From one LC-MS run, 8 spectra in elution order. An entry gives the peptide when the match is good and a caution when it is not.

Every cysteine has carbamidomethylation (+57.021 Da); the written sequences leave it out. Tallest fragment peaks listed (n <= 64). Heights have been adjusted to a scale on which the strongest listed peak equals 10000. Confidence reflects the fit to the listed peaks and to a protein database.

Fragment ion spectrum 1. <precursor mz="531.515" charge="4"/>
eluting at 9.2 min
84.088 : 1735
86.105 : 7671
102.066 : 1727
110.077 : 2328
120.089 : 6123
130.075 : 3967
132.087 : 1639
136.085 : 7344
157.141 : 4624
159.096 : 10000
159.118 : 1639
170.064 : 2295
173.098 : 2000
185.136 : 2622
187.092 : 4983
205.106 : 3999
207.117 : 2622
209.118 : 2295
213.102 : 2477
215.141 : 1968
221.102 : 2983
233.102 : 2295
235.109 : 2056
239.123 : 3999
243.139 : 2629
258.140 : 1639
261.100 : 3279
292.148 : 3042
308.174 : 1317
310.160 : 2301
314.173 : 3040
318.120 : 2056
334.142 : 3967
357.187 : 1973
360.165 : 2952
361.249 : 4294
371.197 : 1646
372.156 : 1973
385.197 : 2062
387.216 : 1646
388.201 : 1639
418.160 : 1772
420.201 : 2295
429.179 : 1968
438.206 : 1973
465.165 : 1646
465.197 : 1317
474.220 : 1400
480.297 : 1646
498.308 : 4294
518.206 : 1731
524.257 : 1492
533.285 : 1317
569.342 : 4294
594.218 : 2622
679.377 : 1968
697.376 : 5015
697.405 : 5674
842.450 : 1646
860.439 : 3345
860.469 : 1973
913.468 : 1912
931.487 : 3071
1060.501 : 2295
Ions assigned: 187.092 [b2-H2O] | 205.106 [b2] | 314.173 [internal ALE] | 334.142 [b3] | 360.165 [internal MEV] | 361.249 [y3] | 465.197 [b4] | 480.297 [y4-H2O] | 498.308 [y4] | 569.342 [y5] | 594.218 [b5] | 679.377 [y7-H2O] | 697.405 [y7] | 842.450 [y8-H2O] | 860.469 [y8] | 913.468 [y9-H2O] | 931.487 [y9]
Call: FGEMEVWALEAYGAAHTLK
P(correct): 0.99
Also possible: none
Matched intensity: 29%
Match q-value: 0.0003
Precursor neutral mass: 2122.031 Da
Order taken from the database: F1-G2, V6-E10, G13-A14, T17-K19

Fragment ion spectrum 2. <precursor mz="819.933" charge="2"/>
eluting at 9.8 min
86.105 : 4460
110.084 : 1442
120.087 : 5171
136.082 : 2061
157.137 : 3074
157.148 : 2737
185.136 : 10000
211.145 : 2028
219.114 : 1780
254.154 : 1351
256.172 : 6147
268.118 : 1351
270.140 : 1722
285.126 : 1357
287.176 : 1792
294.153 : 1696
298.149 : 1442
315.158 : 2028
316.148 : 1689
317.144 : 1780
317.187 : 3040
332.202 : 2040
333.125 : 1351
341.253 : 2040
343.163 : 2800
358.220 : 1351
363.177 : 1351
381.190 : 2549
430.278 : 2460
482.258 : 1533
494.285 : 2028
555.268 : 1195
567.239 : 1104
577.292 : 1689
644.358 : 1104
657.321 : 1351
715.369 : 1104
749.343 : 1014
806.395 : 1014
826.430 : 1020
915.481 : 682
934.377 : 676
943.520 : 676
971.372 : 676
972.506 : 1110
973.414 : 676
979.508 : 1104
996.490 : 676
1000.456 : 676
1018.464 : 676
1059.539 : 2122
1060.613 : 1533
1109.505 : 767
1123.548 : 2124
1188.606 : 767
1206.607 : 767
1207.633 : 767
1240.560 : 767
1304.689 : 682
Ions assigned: 157.137 [a2] | 185.136 [b2] | 256.172 [b3] | 294.153 [y2] | 317.187 [y3-CH4SO] | 363.177 [y3-H2O] | 381.190 [y3] | 430.278 [y4-CH4SO] | 494.285 [y4] | 979.508 [y9] | 1123.548 [y11]
Call: ALALFSGGLDSLLSM[Oxidation]K
P(correct): 0.90
Also possible: none
Matched intensity: 34%
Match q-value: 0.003
Precursor neutral mass: 1637.851 Da
Order taken from the database: A1-L2, L4-F5, S6-G7, G8-L12, M15-K16

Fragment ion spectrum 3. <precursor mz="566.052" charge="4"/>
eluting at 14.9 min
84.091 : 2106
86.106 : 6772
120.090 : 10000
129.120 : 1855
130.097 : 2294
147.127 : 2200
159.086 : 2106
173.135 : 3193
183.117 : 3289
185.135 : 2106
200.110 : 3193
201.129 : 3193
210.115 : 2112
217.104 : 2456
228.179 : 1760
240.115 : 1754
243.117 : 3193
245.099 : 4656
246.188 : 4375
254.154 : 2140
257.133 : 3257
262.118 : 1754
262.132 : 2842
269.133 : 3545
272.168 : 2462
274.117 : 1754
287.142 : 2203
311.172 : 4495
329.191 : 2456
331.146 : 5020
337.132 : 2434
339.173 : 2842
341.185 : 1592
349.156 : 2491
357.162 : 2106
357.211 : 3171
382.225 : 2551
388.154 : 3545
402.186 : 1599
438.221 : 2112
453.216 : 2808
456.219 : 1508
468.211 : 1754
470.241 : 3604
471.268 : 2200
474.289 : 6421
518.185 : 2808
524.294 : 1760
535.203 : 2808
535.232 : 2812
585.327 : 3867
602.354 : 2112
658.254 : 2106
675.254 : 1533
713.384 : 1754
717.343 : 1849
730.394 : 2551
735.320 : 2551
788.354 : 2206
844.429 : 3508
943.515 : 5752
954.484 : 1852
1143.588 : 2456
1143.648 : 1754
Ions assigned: 245.099 [b2-NH3] | 246.188 [y2] | 262.118 [b2] | 331.146 [b3-H2O] | 349.156 [b3] | 357.211 [y3-H2O] | 402.186 [b4-H2O] | 474.289 [y4] | 518.185 [b5-NH3] | 535.203 [b5] | 585.327 [y5-NH3] | 602.354 [y5] | 713.384 [y6-NH3] | 717.343 [b7-H2O] | 730.394 [y6] | 735.320 [b7] | 788.354 [b8-H2O] | 844.429 [y7] | 943.515 [y8] | 1143.648 [y10]
Call: FNSADISALAQSLVNQQVEVK
P(correct): 0.99
Also possible: none
Matched intensity: 34%
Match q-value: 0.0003
Precursor neutral mass: 2260.179 Da
Order taken from the database: F1-N2, A4-D5, I6-S7, A8-Q11, S12-L13, V18-E19, V20-K21

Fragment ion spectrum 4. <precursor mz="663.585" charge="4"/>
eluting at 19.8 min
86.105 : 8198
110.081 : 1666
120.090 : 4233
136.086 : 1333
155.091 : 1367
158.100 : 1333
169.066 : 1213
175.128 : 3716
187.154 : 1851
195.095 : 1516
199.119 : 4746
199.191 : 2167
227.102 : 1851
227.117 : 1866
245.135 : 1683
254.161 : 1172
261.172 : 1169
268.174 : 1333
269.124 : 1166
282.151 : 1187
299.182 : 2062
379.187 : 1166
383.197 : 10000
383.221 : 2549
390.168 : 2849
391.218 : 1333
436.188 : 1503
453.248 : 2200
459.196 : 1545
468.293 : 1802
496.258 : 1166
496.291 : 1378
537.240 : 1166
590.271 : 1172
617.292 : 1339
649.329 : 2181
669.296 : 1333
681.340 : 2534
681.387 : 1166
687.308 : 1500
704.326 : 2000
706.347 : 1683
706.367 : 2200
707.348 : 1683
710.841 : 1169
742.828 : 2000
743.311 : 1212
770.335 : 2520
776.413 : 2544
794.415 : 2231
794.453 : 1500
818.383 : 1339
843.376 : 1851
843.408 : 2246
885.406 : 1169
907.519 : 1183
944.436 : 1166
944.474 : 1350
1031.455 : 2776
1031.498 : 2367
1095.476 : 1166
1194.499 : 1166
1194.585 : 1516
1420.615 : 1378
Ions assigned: 169.066 [b2-NH3] | 227.102 [y3^2+] | 282.151 [b3-NH3] | 299.182 [b3] | 379.187 [b4-NH3] | 436.188 [y3-NH3] | 453.248 [b5] | 649.329 [y5-CH4SO] | 681.340 [b7] | 706.347 [y6-CH4SO] | 742.828 [y12^2+] | 770.335 [y6] | 776.413 [b8-H2O] | 794.453 [b8] | 843.408 [y7-CH4SO] | 907.519 [b9] | 1031.498 [y9-CH4SO] | 1095.476 [y9]
Call: QGLPGLDLIIFPEYSTHGIM[Oxidation]YDR
P(correct): 0.90
Also possible: none
Matched intensity: 26%
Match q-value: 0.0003
Precursor neutral mass: 2650.311 Da
Order taken from the database: Q1-L3, P4-G5, L6-D7, I10-F11, P12-Y14, S15-H17, G18-M20, Y21-R23

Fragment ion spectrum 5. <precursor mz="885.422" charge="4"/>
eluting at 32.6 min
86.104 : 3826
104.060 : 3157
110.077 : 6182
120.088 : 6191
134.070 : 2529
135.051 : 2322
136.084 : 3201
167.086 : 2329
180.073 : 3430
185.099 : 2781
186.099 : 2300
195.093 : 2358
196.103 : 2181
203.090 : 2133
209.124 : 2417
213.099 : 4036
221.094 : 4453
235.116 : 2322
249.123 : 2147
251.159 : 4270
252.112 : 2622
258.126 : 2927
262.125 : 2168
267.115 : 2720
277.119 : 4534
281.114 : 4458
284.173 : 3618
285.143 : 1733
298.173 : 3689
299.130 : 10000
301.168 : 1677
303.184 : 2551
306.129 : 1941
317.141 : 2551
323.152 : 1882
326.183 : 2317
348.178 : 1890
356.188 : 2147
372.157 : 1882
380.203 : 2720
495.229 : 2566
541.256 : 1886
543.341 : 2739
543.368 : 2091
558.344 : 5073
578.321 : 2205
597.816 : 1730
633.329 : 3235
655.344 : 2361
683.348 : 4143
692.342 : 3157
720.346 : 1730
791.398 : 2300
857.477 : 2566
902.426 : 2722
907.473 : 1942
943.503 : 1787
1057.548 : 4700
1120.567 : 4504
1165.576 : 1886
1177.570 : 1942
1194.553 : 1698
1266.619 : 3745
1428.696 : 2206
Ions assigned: 249.123 [a2] | 277.119 [b2] | 323.152 [internal NHA] | 495.229 [internal AYYP] | 543.341 [y5] | 597.816 [b10^2+] | 633.329 [b11^2+] | 683.348 [b6] | 857.477 [y8] | 902.426 [b15^2+] | 943.503 [b8] | 1057.548 [b9] | 1177.570 [b10-NH3] | 1428.696 [b12]
Call: FEVVAHFINHAYYPDLVMAGEMFANEPSVIK
P(correct): 0.90
Also possible: none
Matched intensity: 21%
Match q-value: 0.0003
Precursor neutral mass: 3537.659 Da
Order taken from the database: F1-E2, V3-H6, F7-I8, Y13-D15, L16-F23, A24-E26, P27-K31

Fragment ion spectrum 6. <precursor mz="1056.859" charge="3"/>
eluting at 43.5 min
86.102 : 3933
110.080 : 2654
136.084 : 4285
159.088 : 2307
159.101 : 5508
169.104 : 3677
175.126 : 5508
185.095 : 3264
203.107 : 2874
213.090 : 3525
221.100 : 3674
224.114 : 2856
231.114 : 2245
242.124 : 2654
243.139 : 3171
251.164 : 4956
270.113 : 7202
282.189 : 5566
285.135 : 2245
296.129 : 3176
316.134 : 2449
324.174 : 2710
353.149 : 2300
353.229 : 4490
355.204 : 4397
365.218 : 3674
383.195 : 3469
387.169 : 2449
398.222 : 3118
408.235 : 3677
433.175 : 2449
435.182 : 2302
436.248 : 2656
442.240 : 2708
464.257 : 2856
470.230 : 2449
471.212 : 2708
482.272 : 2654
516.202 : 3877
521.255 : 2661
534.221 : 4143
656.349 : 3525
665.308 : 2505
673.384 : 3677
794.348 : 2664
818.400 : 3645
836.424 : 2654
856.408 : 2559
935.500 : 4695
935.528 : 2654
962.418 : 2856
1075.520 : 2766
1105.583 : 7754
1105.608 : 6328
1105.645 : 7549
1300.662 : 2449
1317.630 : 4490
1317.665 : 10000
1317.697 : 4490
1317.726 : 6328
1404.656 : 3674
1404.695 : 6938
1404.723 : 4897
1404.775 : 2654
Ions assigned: 159.088 [imm W] | 175.126 [y1] | 221.100 [b2] | 408.235 [y3-NH3] | 534.221 [b5-H2O] | 656.349 [y5-NH3] | 665.308 [b6] | 673.384 [y5] | 794.348 [b7] | 818.400 [y6-H2O] | 836.424 [y6] | 935.500 [y7] | 962.418 [b9] | 1075.520 [b10] | 1105.608 [y9] | 1300.662 [y23-NH3^2+]
Call: YGTTEIEPALATSWDISLDGLVYTFHLR
P(correct): 0.90
Also possible: none
Matched intensity: 24%
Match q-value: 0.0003
Precursor neutral mass: 3167.555 Da
Order taken from the database: Y1-G2, T3-I6, P8-A9, A11-D19, G20-L21, T24-L27

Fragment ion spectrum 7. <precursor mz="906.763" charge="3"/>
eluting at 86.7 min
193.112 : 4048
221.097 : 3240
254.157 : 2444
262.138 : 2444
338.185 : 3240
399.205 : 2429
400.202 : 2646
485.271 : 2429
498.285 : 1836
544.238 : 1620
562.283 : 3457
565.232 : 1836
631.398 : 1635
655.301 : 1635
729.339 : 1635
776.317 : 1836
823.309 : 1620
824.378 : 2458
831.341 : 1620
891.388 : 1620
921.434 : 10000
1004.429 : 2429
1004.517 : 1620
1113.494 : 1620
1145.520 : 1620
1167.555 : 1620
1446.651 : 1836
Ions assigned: 221.097 [b2] | 262.138 [y2] | 824.378 [y7] | 921.434 [y8] | 1167.555 [y10]
Call: GYDVLLLSDEIDAFVM[Oxidation]PGVNEYDK
P(correct): 0.60
Also possible: none
Precursor neutral mass: 2717.267 Da

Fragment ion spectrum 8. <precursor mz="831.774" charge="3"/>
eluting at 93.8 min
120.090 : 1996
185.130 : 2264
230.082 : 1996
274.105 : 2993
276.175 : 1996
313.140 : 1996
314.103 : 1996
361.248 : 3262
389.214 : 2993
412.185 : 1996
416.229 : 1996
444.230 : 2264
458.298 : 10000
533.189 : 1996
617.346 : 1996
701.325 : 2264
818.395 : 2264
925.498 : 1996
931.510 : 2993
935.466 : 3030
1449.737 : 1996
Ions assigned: 274.105 [internal SAD] | 361.248 [y3] | 389.214 [internal LFQ] | 412.185 [b5-H2O] | 458.298 [y4] | 818.395 [b8] | 931.510 [b9] | 935.466 [y8] | 1449.737 [y13]
Call: VGSADLFQLLLTNSVDNTFPLTK
P(correct): 0.90
Also possible: none
Matched intensity: 56%
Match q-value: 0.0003
Precursor neutral mass: 2492.300 Da
Order taken from the database: V1-Q8, L11-V15, D16-F19, L21-K23

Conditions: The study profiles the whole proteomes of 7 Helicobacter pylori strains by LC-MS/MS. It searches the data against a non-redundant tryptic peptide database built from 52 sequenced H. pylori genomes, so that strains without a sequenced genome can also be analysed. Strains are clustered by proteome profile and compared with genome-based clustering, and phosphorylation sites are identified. Proteins were subjected to digestion with trypsin.